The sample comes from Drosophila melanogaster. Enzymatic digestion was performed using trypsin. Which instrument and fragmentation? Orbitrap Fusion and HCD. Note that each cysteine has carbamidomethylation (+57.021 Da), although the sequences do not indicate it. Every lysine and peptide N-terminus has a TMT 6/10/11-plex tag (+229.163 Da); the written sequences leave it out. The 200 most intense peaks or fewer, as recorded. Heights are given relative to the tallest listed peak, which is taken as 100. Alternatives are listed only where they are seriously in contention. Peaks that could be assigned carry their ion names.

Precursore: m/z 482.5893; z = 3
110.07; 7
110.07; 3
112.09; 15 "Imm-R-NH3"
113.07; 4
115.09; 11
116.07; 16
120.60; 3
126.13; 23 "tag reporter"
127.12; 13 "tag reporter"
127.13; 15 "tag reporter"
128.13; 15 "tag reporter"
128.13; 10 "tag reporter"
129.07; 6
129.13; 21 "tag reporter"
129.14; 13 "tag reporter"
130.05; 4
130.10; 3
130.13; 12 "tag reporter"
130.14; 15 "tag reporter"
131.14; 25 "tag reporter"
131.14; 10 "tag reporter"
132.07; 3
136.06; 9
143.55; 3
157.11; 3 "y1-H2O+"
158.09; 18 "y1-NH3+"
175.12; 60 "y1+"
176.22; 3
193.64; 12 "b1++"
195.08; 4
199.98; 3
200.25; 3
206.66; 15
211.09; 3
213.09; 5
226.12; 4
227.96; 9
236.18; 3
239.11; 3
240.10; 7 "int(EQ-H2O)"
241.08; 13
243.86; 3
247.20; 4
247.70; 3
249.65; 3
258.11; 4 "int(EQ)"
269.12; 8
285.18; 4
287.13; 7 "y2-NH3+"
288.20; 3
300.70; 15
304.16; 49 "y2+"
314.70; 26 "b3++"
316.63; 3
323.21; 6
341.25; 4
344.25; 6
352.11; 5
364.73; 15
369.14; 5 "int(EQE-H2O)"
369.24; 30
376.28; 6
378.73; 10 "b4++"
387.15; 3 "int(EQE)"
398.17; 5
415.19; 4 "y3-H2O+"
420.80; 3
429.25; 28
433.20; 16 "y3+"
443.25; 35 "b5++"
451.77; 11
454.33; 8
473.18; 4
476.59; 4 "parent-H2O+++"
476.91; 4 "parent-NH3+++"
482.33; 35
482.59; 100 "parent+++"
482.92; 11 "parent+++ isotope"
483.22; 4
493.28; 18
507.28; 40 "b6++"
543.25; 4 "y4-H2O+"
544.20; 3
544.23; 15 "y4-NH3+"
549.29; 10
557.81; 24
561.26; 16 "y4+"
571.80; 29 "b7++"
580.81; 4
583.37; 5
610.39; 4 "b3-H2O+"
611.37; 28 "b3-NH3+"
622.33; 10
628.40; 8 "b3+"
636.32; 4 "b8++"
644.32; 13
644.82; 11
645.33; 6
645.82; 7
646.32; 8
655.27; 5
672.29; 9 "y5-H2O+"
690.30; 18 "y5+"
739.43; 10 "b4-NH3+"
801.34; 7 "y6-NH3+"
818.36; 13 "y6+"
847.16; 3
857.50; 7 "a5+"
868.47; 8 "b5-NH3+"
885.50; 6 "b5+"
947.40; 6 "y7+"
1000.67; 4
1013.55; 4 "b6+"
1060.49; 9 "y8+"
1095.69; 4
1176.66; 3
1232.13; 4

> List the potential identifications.
RLEQEQEER
ID confidence: near certain, 99%
Could also be: none